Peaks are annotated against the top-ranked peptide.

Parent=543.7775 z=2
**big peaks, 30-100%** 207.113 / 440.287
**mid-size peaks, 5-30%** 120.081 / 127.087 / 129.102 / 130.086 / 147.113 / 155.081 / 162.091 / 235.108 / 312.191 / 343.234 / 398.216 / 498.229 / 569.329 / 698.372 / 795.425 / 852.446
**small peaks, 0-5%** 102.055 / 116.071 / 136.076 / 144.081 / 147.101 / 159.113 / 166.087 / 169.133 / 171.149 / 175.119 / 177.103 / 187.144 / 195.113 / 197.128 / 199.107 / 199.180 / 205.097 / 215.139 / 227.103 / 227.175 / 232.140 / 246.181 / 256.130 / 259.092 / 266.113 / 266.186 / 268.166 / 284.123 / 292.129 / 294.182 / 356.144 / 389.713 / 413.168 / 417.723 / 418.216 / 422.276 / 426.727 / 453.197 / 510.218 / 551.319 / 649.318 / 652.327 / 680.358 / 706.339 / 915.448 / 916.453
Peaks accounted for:
y1: 147.113
y2: 246.181
y3: 343.234
y4: 440.287
y5: 569.329
y6: 698.372
y7: 795.425
y7 2+: 398.216
y8: 852.446
y8 2+: 426.727
b2: 235.108
b3: 292.129
y1-H2O: 129.102
y1-NH3: 130.086
y4-H2O: 422.276
y5-H2O: 551.319
y6-H2O: 680.358
y8-H2O 2+: 417.723
y8-NH3 2+: 418.216
a2: 207.113
int(GP-CO): 127.087
int(GP): 155.081
int(PV-CO): 169.133
int(FG-CO): 177.103
int(PP): 195.113
int(PV): 197.128
int(PE-CO): 199.107
int(FG): 205.097
int(PE): 227.103
int(EE): 259.092
int(GPE-H2O): 266.113
int(GPE): 284.123
int(PPV): 294.182
int(PEE): 356.144
int(GPEE): 413.168
int(PEEP): 453.197
int(PEEPPV): 649.318
imm. E: 102.055
imm. F: 120.081
Peptide: SFGPEEPPVK, 0.99
Mods: none | Elemental formula: C50H75N11O16 | Monoisotopic mass: 1085.5393 Da | Bonds covered: 8 of 9 | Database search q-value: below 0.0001 | Observed mass: 1085.540 Da | Order not fixed by the main ion series: S1-F2

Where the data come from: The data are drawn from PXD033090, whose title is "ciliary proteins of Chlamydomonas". Biological source: Chlamydomonas reinhardtii. Recorded for this sample: strain: 21gr (CC-1690, mt+); genotype: wild type; material: cilia. The peptides result from digestion with trypsin. Run on Q Exactive HF, fragmented with HCD.